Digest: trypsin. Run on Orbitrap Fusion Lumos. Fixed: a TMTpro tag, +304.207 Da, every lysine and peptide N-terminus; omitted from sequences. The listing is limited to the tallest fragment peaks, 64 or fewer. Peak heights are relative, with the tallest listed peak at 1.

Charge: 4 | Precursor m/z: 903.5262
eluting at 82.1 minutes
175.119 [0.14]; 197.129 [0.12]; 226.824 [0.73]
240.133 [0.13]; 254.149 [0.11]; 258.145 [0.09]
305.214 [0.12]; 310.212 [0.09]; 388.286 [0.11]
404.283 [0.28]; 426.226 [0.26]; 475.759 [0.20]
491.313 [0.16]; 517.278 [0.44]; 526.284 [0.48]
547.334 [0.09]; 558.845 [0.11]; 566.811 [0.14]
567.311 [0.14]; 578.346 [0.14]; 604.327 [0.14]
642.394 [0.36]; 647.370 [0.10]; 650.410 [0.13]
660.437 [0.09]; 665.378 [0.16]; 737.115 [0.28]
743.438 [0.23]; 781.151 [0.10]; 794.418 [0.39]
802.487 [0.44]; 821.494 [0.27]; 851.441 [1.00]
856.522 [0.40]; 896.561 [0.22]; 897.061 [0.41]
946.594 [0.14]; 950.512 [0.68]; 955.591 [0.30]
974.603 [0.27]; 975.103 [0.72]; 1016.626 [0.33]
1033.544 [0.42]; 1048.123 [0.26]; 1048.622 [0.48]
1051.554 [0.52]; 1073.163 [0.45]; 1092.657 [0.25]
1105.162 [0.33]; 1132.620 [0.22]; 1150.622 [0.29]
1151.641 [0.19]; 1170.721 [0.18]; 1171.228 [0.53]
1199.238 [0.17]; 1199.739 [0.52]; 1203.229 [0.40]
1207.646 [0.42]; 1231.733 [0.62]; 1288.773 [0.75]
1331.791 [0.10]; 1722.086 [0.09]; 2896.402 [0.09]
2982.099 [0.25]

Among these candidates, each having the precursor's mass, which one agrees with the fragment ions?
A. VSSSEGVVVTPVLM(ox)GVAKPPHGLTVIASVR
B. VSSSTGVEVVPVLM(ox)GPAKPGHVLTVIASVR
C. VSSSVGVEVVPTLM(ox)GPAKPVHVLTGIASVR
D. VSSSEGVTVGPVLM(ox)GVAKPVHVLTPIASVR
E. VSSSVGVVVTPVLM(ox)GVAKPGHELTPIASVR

D, which is VSSSEGVTVGPVLM(ox)GVAKPVHVLTPIASVR.

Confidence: high
Marked peaks: {"y(1)": 175.119, "y(6)": 642.394, "y(7)": 743.438, "y(8)": 856.522, "y(9)": 955.591, "y(10)": 1092.657, "y(12)": 1288.773, "y(14)^2+": 896.561, "y(16)^2+": 974.603, "y(17)^2+": 1048.123, "b(1)": 404.283, "b(2)": 491.313, "b(3)": 578.346, "b(4)": 665.378, "b(5)": 794.418, "b(6)": 851.441, "b(7)": 950.512, "b(8)": 1051.554, "b(9)": 1150.622, "b(10)": 1207.646, "b(4)-18": 647.370, "b(8)-18": 1033.544, "b(9)-18": 1132.620, "int. PV": 197.129, "int. GVT-18": 240.133, "int. VGP": 254.149, "int. GVT": 258.145, "int. PVL": 310.212, "int. GVAK": 660.437, "cleaved tag": 305.214, "y(14)^2+ M+1": 897.061, "y(17)^2+ M+1": 1048.622}